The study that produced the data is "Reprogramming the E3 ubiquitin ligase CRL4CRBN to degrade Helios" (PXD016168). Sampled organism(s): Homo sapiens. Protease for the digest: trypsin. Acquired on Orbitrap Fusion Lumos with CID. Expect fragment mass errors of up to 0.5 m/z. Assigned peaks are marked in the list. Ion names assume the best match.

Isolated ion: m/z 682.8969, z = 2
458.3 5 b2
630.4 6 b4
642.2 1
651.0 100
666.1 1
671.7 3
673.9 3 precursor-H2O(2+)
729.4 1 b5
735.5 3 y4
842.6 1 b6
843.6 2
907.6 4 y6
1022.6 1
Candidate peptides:
1. (tmt)-LDGDVLM(ox)K(tmt) (confidence 0.90)
Mods: a TMT 6/10/11-plex tag on the N-terminus, oxidation on M7 and a TMT 6/10/11-plex tag on K8
Calculated monoisotopic mass: 1363.7787 Da
Error: +0.4 ppm
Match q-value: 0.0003